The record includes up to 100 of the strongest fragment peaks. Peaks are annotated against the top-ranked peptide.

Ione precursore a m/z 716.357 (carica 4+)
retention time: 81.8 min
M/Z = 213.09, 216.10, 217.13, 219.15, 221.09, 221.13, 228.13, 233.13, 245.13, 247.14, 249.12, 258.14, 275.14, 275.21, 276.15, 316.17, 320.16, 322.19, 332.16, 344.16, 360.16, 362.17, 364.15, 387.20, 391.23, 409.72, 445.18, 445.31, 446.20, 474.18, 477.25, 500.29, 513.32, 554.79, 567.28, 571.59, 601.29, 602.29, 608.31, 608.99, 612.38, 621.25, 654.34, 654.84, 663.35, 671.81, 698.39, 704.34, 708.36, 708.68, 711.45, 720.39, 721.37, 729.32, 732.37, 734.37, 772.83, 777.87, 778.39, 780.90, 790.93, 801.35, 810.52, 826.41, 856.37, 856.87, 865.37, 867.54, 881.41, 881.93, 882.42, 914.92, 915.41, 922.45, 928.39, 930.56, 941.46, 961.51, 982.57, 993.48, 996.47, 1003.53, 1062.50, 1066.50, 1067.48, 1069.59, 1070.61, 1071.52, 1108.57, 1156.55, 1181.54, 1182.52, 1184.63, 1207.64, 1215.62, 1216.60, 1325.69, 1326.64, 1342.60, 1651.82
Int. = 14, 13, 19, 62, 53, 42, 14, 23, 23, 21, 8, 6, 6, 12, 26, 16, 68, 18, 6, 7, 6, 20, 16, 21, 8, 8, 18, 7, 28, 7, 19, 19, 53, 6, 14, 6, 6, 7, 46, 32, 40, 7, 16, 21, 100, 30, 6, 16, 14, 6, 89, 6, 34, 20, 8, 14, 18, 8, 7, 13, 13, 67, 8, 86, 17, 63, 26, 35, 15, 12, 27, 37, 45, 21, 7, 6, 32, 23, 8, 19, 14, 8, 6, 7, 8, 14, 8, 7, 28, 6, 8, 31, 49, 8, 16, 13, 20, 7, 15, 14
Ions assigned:
m/z 275.21: y2
m/z 409.72: b7^2
m/z 445.31: y4
m/z 554.79: y9^2
m/z 704.34: b6-17
m/z 721.37: b6
m/z 734.37: y12^2
m/z 777.87: y13^2
m/z 826.41: y14^2
m/z 881.93: y15-18^2
m/z 882.42: y15-17^2
m/z 941.46: y16^2
m/z 961.51: y8
m/z 1062.50: y18-18^2
m/z 1067.48: b18-18^2
m/z 1071.52: y18^2
m/z 1108.57: y9
m/z 1207.64: y10
m/z 1651.82: y14
Likeliest peptide: FKPAYNPYTEPSMEVFSYHEGLKK (fairly confident, 90%)
Theoretical neutral mass: 2861.3735 Da; Matched intensity: 17%; Cleavages seen: 11 of 23; Protein: phenylalanine--tRNA ligase (NEMVEDRAFT_v1g172762, A7SP79); Residues: 407-430; Taxon: Nematostella vectensis; Order taken from the database: F1-N6, T9-E10, M13-E14, S17-E20, G21-L22

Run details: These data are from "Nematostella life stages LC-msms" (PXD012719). In terms of species, the sample is from Nematostella vectensis. Proteins were digested with trypsin. Acquisition details: instrument Q Exactive, fragmentation HCD.